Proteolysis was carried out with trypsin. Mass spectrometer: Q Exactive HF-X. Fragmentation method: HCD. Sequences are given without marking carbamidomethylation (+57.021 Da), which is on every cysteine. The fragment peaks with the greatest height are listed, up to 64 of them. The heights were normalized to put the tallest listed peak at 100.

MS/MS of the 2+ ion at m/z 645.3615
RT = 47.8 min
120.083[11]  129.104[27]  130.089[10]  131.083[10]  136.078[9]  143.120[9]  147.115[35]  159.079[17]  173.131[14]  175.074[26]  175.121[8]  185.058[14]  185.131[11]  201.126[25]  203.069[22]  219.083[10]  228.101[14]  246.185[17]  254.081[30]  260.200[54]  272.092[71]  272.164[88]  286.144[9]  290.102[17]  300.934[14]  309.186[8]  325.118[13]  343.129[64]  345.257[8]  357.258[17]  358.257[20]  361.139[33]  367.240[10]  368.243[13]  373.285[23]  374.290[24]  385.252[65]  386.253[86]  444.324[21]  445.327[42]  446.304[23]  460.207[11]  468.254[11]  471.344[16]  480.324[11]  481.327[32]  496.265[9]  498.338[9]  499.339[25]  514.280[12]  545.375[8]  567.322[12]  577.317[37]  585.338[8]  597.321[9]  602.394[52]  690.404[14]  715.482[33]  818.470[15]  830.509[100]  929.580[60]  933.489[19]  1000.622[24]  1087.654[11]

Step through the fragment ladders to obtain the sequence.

A precursor at m/z 645.3615 with charge 2+ means a neutral mass of 1288.708 Da.

y ladder from the C-terminus, baseline water + proton = 19.018:
y1 147.115: +128.097 = K
y2 246.185: +99.070 = V
y3 345.257: +99.072 = V
y4 446.304: +101.047 = T
y5 545.375: +99.071 = V
y6 602.394: +57.019 = G
y7 715.482: +113.088 = L/I
y8 830.509: +115.027 = D
y9 929.580: +99.071 = V
y10 1000.622: +71.042 = A
y11 1087.654: +87.032 = S
From the last y ion to the intact peptide (MH+): 202.06 = possibly A + M, or D + S

b series, read from the N-terminus, beginning at a proton (1.007):
b2 203.069: +202.062 = possibly A + M, or D + S
b3 290.102: +87.033 = S
b4 361.139: +71.037 = A
b5 460.207: +99.068 = V

Putting the steps together: {202.062}SAVDLGVTVVK. This is not a full sequence. Leu and Ile weigh the same, so both are written L.

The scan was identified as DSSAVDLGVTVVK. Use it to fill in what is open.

Gap 202.062 -> DS (202.059)
Total: 1288.687 Da calculated, 1288.708 Da from the precursor.

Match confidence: 0.99
Marked peaks: 129.104 y_1-H2O, 130.089 y_1-NH3, 147.115 y_1, 175.074 a_2, 185.058 b_2-H2O, 203.069 b_2, 246.185 y_2, 272.092 b_3-H2O, 286.144 int(AVD), 290.102 b_3, 343.129 b_4-H2O, 345.257 y_3, 361.139 b_4, 446.304 y_4, 460.207 b_5, 545.375 y_5, 602.394 y_6, 715.482 y_7, 830.509 y_8, 929.580 y_9, 1000.622 y_10, 1087.654 y_11